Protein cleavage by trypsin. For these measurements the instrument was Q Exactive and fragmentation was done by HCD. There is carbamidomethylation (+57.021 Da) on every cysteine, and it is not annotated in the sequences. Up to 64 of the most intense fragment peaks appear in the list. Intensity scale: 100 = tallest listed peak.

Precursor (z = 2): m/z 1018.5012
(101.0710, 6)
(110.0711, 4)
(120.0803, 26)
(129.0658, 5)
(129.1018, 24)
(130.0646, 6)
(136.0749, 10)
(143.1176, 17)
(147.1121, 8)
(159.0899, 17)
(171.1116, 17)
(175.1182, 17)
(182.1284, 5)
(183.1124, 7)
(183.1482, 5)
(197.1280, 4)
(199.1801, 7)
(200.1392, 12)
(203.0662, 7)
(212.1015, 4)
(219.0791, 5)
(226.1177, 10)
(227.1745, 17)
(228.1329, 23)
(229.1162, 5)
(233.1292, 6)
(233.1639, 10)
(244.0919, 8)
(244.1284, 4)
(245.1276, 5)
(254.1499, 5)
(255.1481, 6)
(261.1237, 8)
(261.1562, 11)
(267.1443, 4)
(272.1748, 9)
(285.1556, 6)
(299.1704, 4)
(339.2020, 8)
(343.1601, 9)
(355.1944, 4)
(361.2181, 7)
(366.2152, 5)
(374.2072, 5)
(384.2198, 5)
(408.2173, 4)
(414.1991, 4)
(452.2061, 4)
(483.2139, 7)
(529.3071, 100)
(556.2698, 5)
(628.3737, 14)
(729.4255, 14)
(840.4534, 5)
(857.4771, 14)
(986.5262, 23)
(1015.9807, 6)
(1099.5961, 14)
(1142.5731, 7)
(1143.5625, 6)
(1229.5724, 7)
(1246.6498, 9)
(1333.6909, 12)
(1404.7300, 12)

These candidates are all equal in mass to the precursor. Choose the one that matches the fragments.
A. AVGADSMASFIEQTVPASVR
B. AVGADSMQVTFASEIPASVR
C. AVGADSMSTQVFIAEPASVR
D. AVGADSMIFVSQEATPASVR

Option A. Count of matched b and y ions: 14 for A, 8 for B, 8 for C and 8 for D.

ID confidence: 99%
Ions assigned: 101.0710: imm Q, 120.0803: imm F, 129.0658: int(GA), 143.1176: a2, 171.1116: b2, 175.1182: y1, 197.1280: int(VP), 200.1392: a3, 203.0662: int(DS), 219.0791: int(SM), 228.1329: b3, 233.1639: int(FI-CO), 244.0919: int(GAD), 261.1562: int(FI), 299.1704: b4, 343.1601: int(VGAD), 355.1944: int(VPAS), 361.2181: y3, 414.1991: b5, 483.2139: b6-H2O, 529.3071: y5, 628.3737: y6, 729.4255: y7, 840.4534: y8-NH3, 857.4771: y8, 986.5262: y9, 1099.5961: y10, 1333.6909: y12, 1404.7300: y13